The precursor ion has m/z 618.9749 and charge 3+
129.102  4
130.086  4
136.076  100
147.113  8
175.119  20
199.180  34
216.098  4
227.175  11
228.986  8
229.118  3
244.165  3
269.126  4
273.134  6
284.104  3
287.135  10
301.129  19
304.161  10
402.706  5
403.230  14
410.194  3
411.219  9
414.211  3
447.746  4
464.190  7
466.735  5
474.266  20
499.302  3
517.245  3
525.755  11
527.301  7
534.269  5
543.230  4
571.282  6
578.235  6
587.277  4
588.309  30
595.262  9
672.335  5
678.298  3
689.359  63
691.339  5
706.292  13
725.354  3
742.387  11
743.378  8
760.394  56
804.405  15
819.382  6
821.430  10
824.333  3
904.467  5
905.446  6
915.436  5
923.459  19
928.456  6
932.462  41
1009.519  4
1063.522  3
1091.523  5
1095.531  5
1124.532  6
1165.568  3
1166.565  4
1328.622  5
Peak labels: 136.076 immonium Y; 175.119 y(1); 199.180 a(2); 216.098 internal TN; 227.175 b(2); 229.118 internal VE; 273.134 internal YH-28; 287.135 y(2)-17; 301.129 internal YH; 304.161 y(2); 402.706 b(6)(2+); 403.230 y(3); 414.211 internal IYH; 464.190 internal YHY; 466.735 b(7)(2+); 474.266 y(4); 499.302 a(4); 527.301 b(4); 543.230 internal HYNQ; 571.282 y(5)-17; 578.235 internal YHYN; 588.309 y(5); 672.335 y(6)-17; 689.359 y(6); 742.387 y(7)-18; 760.394 y(7); 804.405 b(6); 904.467 a(7); 905.446 y(8)-18; 915.436 b(7)-17; 923.459 y(8); 932.462 b(7); 1095.531 b(8); 1165.568 y(10); 1166.565 b(9); 1328.622 y(11)
Matches:
* LIYHYNQYATNAVER - 99%
Molecular formula: C84H123N23O25
Calculated mass: 1853.9060 Da
Precursor mass error: -1.7 ppm
Intensity explained: 78%
Backbone bonds with an ion: 12 of 14
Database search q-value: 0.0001

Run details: Sample conditions: organism: Metallosphaera javensis; material: whole cells; treatment: none (host monoculture). The enzyme used for digestion was trypsin. Acquisition details: instrument Orbitrap Exploris 480, fragmentation HCD.